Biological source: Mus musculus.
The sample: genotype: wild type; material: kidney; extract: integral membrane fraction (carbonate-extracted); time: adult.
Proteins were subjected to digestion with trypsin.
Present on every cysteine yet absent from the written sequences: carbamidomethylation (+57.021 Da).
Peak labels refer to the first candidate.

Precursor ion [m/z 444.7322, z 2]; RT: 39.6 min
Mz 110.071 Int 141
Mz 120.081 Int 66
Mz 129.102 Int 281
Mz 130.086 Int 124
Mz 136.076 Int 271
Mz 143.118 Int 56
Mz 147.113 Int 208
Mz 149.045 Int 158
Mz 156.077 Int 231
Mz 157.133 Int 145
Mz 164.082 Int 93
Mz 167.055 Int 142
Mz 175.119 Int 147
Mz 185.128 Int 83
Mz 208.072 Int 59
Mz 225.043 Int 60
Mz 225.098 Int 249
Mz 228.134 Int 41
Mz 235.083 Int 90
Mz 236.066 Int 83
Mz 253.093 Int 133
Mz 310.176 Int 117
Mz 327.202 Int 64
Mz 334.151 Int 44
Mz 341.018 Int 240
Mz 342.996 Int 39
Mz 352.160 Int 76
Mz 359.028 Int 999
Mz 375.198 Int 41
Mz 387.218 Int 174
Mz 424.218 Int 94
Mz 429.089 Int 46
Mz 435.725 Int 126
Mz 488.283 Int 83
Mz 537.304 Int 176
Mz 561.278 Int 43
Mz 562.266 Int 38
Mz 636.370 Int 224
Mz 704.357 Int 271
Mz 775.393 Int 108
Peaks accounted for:
147.11 y(1) +K
310.18 y(2) +Y
424.22 y(3) +N
537.30 y(4) +L
636.37 y(5) +V
387.22 y(6)++ +H
253.09 b(2) +N[+0.9840]H
352.16 b(3) +V
129.10 y(1)-H2O
130.09 y(1)-NH3
235.08 b(2)-H2O
236.07 b(2)-NH3
334.15 b(3)-H2O
561.28 b(5)-H2O
562.27 b(5)-NH3
225.10 a(2)
435.73 precursor-H2O++
228.13 internal LN
327.20 internal VLN
110.07 imm H
136.08 imm Y
Match: N[+0.9840]HVLNYK (prob. 99%)
Modifications: deamidation on N1 | Precursor mass error: -0.3 ppm | Bonds covered: 6 of 6 | Measured neutral mass: 887.450 Da | Residues whose order the peaks leave open: none